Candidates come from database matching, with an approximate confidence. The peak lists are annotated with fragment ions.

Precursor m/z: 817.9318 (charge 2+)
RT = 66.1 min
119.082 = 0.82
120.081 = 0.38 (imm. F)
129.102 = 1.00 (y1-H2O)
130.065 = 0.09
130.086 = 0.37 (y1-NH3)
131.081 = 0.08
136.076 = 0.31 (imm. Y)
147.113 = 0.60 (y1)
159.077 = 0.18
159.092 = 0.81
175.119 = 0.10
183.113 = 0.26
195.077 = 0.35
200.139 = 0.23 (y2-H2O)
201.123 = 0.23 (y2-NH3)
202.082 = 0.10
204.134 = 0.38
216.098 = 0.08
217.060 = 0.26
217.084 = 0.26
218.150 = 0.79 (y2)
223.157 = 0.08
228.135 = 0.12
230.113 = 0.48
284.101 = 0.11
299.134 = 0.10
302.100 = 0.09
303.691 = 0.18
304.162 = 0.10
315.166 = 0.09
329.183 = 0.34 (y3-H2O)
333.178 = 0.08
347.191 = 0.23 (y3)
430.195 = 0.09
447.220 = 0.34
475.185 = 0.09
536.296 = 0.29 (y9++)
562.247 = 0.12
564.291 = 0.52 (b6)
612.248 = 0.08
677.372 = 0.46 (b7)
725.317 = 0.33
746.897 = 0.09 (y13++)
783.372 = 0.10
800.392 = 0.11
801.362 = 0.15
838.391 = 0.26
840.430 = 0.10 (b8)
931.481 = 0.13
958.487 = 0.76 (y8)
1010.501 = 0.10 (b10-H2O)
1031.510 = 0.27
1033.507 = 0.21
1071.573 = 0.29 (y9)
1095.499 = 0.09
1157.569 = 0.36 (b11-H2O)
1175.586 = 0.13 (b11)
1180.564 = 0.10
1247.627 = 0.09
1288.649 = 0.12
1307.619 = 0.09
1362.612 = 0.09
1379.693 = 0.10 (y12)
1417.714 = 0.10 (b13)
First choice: AALGNHIYTSFLEAK
Match confidence: 99%
Modifications: none
Elemental formula: C75H115N19O22
Calculated mass: 1633.8464 Da
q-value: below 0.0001
Protein's organism: Streptococcus mutans
Measured neutral mass: 1633.849 Da
Probable co-eluting peptide: TQSAWNSDSEKPFDDHLQNGAVLYDNEGK, charge 4, m/z 817.12; its peaks: 204.134 -> y2, 230.113 -> b2, 333.178 -> y3, 447.220 -> y4, 562.247 -> y5, 838.391 -> y7, 1307.619 -> y12

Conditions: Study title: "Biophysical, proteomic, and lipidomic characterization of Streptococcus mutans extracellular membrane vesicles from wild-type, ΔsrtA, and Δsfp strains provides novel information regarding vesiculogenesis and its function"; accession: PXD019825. This one is from Streptococcus mutans serotype C. Streptococcus mutans wild type and deletion mutants of sortase A and the 4'-phosphopantetheinyl transferase Sfp were compared. These runs are the proteomes of cytoplasmic membrane preparations from each strain. The design tests how the gene deletions change the membrane proteome. The sample: material: cytoplasmic membrane; medium: Terleckyj defined medium; genotype: srtA deletion. Proteolytic enzyme: trypsin. The measurements were made on Q Exactive HF.